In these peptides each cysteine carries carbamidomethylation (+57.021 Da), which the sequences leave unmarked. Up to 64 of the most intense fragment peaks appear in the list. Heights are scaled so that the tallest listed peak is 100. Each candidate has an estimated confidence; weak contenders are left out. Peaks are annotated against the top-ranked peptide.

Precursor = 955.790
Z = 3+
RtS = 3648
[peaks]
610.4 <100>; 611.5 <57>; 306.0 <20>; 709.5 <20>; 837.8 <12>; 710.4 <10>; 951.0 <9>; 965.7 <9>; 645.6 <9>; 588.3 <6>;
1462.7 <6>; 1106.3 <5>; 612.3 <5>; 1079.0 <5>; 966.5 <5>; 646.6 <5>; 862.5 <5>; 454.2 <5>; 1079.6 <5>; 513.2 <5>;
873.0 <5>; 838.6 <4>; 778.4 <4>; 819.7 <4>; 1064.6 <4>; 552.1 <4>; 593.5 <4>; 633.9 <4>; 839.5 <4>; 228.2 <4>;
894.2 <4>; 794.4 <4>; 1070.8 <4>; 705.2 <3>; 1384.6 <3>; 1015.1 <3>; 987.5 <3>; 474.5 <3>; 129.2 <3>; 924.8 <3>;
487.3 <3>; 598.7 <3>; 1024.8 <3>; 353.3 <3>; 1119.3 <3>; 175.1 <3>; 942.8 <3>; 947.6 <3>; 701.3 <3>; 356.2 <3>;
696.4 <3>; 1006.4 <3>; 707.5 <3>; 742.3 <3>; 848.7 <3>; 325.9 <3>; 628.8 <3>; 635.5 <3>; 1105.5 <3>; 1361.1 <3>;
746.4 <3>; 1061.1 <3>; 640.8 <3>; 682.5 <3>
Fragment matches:
mz,ion
610.4,y5
306.0,y5++
709.5,y6
837.8,y7
710.4,y6 iso1
951.0,b19++
965.7,y8
819.7,y7-H2O
593.5,y5-NH3
228.2,b2
1015.1,b20++
175.1,y1
947.6,y8-H2O
Plausible peptides:
* VKLDNSADDDDDSAGGPN[+0.9840]LQQVPPQLR 25%
* VKLDN[+0.9840]SADDDDDSAGGPNLQQVPPQLR 25%
* VKLDNSADDDDDSAGGPNLQ[+0.9840]QVPPQLR 10%
* another sequence or form 40%
The fragments leave the site open.

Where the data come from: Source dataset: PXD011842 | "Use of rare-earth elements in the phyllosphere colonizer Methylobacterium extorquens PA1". Material from Methylorubrum extorquens PA1 was analysed. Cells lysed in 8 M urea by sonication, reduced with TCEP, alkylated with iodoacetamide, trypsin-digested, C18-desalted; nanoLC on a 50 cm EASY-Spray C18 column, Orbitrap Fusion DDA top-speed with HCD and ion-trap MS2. Sample details: strain: PA1; material: bacterial cells. Protease: trypsin. Mass spectrometer Orbitrap Fusion, fragmentation HCD. Fragment masses are of low resolution, good to about 0.5 m/z.